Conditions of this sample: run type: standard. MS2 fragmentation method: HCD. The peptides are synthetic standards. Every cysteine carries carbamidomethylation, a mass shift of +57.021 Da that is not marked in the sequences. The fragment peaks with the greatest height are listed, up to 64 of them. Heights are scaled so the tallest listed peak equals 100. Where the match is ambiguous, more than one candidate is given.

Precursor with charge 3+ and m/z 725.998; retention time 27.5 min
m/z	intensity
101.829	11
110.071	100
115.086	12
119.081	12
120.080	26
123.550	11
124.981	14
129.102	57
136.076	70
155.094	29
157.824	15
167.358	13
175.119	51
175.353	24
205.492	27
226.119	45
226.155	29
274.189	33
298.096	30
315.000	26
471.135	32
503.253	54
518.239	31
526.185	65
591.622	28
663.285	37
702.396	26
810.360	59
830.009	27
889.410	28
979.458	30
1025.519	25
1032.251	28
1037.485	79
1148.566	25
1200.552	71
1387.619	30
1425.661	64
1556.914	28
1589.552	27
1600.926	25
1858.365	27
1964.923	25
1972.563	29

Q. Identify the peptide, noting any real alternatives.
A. HCNNPKPQYGGIFCPGSSR
Assignment confidence: 0.99
Lower-ranked matches: none in contention

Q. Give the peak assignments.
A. immonium H = 110.071; immonium F = 120.080; immonium Y = 136.076; y(1) = 175.119; int. PQ = 226.119; int. PK = 226.155; b(2) = 298.096; y(5) = 503.253; b(4) = 526.185; y(6) = 663.285; y(7) = 810.360; y(10) = 1037.485; y(11) = 1200.552; y(13) = 1425.661

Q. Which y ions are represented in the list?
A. y1, y5, y6, y7, y10, y11 and y13.